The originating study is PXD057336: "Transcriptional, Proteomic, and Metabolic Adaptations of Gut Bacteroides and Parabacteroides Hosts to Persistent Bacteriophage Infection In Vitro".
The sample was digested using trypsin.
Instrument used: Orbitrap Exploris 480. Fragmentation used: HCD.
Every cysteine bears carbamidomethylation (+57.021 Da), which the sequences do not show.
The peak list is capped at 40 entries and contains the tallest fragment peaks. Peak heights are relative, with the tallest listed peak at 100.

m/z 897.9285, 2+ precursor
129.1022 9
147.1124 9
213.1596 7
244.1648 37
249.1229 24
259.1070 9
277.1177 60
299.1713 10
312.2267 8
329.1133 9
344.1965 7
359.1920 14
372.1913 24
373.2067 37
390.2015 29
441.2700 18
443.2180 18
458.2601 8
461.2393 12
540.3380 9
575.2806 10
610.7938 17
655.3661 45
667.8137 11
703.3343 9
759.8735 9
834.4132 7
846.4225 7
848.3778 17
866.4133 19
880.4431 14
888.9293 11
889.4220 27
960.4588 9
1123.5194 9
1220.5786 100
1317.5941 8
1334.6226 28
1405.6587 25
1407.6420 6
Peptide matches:
* EFIANPYNDETKPEK [0.99]
Modified residues: none; Formula: C80H119N19O28; Measured neutral mass: 1793.842 Da; Order not fixed by the main ion series: E1-F2, D9-K12, P13-E14
Ion assignments:
- 147.1124: y1 +K
- 373.2067: y3 +PE
- 846.4225: y7
- 960.4588: y8 +N
- 1123.5194: y9 +Y
- 1220.5786: y10 +P
- 610.7938: y10^2
- 1334.6226: y11 +N
- 667.8137: y11^2
- 1405.6587: y12 +A
- 703.3343: y12^2
- 759.8735: y13^2 +I
- 277.1177: b2 +EF
- 390.2015: b3 +I
- 461.2393: b4 +A
- 575.2806: b5 +N
- 129.1022: y1-18
- 1317.5941: y11-17
- 259.1070: b2-18
- 372.1913: b3-18
- 249.1229: a2
- 888.9293: p-18^2
- 889.4220: p-17^2
- 299.1713: internal IAN
- 359.1920: internal ETK